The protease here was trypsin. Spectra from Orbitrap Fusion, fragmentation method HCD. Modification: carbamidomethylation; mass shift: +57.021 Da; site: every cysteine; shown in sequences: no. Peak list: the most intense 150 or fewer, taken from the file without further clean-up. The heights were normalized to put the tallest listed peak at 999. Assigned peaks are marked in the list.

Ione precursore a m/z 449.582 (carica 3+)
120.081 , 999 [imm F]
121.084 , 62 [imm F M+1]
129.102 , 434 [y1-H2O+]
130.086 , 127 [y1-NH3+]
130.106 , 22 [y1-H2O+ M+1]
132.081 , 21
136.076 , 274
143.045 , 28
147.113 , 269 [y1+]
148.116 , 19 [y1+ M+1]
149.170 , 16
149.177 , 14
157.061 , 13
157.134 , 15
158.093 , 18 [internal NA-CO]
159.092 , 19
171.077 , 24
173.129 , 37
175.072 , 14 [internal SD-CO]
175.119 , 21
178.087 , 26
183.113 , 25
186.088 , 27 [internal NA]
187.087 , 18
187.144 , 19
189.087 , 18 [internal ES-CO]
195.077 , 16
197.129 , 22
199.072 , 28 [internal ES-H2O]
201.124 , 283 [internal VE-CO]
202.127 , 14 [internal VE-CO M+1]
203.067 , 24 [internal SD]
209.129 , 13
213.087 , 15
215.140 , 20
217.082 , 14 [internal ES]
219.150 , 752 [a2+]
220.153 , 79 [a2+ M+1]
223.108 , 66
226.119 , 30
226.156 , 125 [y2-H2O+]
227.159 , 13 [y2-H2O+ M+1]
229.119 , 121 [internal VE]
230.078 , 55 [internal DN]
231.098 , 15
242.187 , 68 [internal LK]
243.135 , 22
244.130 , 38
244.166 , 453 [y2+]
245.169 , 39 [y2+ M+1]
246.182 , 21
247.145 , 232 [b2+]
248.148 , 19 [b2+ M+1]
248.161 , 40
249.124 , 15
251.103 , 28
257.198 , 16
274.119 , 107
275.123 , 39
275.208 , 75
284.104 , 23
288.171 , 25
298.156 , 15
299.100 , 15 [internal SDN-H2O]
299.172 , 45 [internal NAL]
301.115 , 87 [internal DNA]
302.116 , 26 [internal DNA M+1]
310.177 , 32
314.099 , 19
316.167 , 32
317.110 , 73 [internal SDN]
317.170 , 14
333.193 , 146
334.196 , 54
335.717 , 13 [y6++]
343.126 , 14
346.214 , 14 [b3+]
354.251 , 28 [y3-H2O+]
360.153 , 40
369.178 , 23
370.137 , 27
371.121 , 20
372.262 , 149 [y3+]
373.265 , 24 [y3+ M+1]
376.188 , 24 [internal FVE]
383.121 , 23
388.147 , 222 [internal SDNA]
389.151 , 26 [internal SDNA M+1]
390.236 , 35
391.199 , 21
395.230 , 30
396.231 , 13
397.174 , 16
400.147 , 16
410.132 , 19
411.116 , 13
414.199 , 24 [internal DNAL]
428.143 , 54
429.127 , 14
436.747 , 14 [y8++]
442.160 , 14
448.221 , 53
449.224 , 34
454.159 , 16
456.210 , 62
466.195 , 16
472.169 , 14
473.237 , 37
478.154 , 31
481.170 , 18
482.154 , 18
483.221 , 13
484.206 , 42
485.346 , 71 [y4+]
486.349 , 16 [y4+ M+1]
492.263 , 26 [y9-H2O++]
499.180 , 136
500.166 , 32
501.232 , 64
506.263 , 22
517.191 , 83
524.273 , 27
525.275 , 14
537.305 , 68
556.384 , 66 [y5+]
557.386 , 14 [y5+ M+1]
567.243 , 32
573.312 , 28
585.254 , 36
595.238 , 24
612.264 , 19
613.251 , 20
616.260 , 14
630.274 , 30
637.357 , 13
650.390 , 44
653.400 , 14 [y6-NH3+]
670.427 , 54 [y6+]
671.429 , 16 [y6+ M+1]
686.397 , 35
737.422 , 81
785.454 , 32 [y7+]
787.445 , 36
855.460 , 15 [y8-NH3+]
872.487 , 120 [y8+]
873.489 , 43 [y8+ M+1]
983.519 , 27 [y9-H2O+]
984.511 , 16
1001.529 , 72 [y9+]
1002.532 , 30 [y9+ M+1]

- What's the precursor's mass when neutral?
  1345.724 Da, the result of (m/z minus 1.00728) times 3.

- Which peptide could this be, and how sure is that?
  VFVESDNALKPK
Match confidence: almost certain

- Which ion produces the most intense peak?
  The m/z 120.081 peak is imm F, meaning the immonium ion of phenylalanine.

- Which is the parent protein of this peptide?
  M18 family aminopeptidase (HMPREF0397_1392, D5RDV7), residues 129 to 140.